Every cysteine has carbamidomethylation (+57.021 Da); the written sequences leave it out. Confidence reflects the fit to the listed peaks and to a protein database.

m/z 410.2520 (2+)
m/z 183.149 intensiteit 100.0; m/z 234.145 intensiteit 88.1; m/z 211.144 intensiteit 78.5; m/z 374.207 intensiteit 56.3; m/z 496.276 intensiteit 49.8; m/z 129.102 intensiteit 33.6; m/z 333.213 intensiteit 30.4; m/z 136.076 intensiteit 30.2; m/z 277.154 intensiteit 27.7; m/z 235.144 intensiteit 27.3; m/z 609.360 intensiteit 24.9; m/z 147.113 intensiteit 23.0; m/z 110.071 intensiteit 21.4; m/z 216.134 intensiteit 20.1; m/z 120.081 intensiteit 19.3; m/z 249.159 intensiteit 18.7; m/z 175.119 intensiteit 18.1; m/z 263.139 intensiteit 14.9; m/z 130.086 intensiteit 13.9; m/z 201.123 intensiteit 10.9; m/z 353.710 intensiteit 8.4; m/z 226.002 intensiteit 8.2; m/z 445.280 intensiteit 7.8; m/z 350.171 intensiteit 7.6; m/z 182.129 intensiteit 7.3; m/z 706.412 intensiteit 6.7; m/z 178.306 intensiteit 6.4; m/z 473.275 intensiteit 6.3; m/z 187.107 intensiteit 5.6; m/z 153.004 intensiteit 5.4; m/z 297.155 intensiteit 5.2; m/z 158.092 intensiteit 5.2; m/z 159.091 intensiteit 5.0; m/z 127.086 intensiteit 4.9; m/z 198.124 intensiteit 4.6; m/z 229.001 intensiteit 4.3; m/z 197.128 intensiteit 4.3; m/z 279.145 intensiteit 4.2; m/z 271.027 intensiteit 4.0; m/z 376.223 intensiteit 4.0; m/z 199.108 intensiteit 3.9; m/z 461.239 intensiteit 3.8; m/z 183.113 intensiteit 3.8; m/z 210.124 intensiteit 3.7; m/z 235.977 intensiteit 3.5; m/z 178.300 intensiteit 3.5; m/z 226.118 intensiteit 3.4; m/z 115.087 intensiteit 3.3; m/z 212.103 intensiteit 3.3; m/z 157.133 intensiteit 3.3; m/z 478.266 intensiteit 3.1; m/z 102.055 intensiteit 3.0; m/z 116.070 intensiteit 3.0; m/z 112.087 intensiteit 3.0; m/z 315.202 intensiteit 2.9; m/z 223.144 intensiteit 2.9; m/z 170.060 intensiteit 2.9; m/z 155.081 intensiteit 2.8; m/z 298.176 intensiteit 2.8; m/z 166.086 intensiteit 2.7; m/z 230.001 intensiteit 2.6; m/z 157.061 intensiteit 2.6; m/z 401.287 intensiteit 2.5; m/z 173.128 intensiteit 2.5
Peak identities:
m/z 147.113: y1 +K
m/z 234.145: y2 +S
m/z 333.213: y3 +V
m/z 496.276: y4 +Y
m/z 609.360: y5 +I
m/z 706.412: y6 +P
m/z 353.710: y6²⁺
m/z 211.144: b2 +IP
m/z 129.102: y1-H2O
m/z 130.086: y1-NH3
m/z 216.134: y2-H2O
m/z 315.202: y3-H2O
m/z 478.266: y4-H2O
m/z 183.149: a2
m/z 187.107: internal-VS
m/z 235.144: internal-YV-CO
m/z 249.159: internal-IY-CO
m/z 263.139: internal-YV
m/z 277.154: internal-IY
m/z 350.171: internal-YVS
m/z 374.207: internal-PIY
m/z 376.223: internal-IYV
m/z 473.275: internal-PIYV
m/z 136.076: imm(Y)
Call: IPIYVSK
Estimated confidence: 99%
Mods: none
Elemental formula: C40H66N8O10
Monoisotopic mass: 818.4902 Da
Precursor mass error: -0.9 ppm
Share of listed intensity explained: 76%
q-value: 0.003
Taxon: Scylla paramamosain
Order not shown by the fragments: none

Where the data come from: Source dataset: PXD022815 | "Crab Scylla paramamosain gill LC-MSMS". Sampled organism(s): Scylla paramamosain. The digestion used trypsin. MS2 spectra: HCD, acquired on Orbitrap Fusion Lumos.